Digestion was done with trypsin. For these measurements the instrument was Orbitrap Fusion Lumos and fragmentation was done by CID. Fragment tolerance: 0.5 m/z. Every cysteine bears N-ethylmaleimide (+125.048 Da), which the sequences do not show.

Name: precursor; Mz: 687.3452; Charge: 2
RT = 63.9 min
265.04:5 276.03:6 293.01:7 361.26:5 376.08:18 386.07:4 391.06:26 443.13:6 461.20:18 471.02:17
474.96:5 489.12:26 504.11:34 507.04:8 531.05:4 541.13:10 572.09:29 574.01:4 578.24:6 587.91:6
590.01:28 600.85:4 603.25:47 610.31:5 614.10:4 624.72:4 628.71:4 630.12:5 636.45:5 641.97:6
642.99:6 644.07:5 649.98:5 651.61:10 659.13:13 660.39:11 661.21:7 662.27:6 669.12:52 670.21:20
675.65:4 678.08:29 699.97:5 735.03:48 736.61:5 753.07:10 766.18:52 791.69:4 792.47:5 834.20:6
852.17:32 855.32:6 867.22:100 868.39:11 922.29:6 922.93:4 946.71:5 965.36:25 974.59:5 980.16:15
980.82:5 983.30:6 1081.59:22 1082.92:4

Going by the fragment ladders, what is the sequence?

The precursor's neutral mass is 1372.676 Da, given m/z 687.3452 and charge 2+.

Series: y; read from: C-terminus; start: water plus a proton (19.018):
y2 276.03: +257.01 = a gap, perhaps A + W, or E + K/Q, or R + T
y3 391.06: +115.03 = D
y4 504.11: +113.05 = L/I
y5 603.25: +99.14 = V
y6 766.18: +162.93 = Y
y7 867.22: +101.04 = T
y8 980.16: +112.94 = L/I
y9 1081.59: +101.43 = T
MH+ - last y ion: 292.09 = a gap, perhaps E + Y

b series read N-terminus first; origin at a proton (1.007):
b2 293.01: +292.00 = a gap, perhaps E + Y
b4 507.04: +214.03 = a gap, perhaps D + V, or L/I + T
b ion 983.30: +476.26 = an unresolved gap
Mass difference, last b ion to MH+ minus H2O: 372.37 = a mass that would fit W + W

That gives <292.00>TLTYVLD<257.01>; these steps do not settle the rest. Mass does not tell L from I, so L stands for either.

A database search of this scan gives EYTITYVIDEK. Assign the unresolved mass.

292.00 = EY (calculated 292.106)
257.01 = EK (calculated 257.138)
Its calculated mass is 1372.676 Da, and the precursor gives 1372.676.

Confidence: 0.99
Fragment annotation: 276.03 [y2], 391.06 [y3], 504.11 [y4], 603.25 [y5], 766.18 [y6], 867.22 [y7], 980.16 [y8], 1081.59 [y9], 541.13 [y9²⁺], 293.01 [b2], 507.04 [b4], 983.30 [b8], 376.08 [b3-H2O], 489.12 [b4-H2O], 590.01 [b5-H2O], 753.07 [b6-H2O], 852.17 [b7-H2O], 965.36 [b8-H2O], 265.04 [a2], 678.08 [precursor-H2O²⁺], 868.39 [y7 isotope]